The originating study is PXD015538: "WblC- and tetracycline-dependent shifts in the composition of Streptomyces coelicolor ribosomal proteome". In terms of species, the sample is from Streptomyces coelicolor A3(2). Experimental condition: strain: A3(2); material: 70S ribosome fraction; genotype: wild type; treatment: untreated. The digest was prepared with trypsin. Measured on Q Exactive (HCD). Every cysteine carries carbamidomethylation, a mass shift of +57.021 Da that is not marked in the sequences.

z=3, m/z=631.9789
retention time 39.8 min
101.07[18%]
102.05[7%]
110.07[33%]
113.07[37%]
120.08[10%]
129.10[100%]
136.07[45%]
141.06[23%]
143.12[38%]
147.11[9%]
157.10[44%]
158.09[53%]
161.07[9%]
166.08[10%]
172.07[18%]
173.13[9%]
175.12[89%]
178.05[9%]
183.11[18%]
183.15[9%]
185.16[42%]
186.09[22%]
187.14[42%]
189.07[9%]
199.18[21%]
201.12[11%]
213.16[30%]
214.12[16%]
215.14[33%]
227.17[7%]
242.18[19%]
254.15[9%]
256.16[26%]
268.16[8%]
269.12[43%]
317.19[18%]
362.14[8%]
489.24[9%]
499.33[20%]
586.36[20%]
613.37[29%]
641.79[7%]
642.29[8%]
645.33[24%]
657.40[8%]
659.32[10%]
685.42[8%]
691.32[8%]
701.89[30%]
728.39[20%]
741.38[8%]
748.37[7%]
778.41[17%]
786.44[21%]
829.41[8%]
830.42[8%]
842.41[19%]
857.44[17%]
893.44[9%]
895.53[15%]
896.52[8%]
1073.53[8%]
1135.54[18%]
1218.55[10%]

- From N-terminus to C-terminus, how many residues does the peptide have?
  Its length is 16 residues.

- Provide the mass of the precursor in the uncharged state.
  Applying (m/z − 1.00728) × 3 yields 1892.915 Da.

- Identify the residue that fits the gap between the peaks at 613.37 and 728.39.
  gap=115.02; residue=aspartate (D); residue mass=115.03

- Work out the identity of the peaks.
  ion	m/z
y(1)	175.12
y(4)	499.33
y(5)	613.37
y(6)	728.39
y(7)	857.44
y(9)	1135.54
y(10)^2+	641.79
y(11)^2+	691.32
b(2)	186.09
y(11)-CH4SO^2+	659.32
b(3)-H2O	269.12
b(7)-H2O	741.38
a(2)	158.09
int. VM[+15.9949]D	362.14
E immonium	102.05
Y immonium	136.07

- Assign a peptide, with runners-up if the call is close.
  NATIIVM[+15.9949]DYEDNPVKR
How sure: 0.99

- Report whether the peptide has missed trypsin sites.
  1 left uncut: after K15.

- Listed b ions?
  b2.

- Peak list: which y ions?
  y1, y4, y5, y6, y7, y9, y10 and y11.